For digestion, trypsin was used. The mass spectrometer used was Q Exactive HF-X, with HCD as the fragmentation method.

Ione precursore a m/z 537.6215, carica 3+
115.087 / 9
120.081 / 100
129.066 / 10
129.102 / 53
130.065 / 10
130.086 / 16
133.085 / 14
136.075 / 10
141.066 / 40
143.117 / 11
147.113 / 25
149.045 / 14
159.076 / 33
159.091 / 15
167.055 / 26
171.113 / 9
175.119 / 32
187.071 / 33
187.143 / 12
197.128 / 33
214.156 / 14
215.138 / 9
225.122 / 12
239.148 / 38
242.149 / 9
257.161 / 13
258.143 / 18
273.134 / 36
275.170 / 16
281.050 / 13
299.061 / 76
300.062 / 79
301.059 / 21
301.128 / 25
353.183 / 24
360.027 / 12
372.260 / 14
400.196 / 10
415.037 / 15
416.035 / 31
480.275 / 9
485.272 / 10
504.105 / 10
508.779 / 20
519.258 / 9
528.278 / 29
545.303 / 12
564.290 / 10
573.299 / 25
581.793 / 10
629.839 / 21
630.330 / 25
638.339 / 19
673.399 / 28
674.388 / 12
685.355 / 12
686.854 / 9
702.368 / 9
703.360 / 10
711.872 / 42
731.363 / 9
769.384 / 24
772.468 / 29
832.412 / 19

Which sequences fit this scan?
[Gln->pyro-Glu]-QLQLEAEEQRKQK (prob. 0.99)

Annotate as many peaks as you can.
y1-H2O at 129.102, y1-NH3 at 130.086, y1 at 147.113, a2 at 197.128, b2 at 225.122, y2-H2O at 257.161, y2-NH3 at 258.143, y2 at 275.170, b3 at 353.183, y8++ at 508.779, y9-H2O++ at 564.290, y9++ at 573.299, y10++ at 629.839, y11-NH3++ at 685.355

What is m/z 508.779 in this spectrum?
Ion y8++ is the peak at m/z 508.779: the last 8 residues (AEEQRKQK), charge 2+.

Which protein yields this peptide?
Leucine-rich repeat-containing protein 47 (LRRC47, Q8N1G4), residues 415 to 427.

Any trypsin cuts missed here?
The chain stayed uncut after R10 and K11, which makes 2.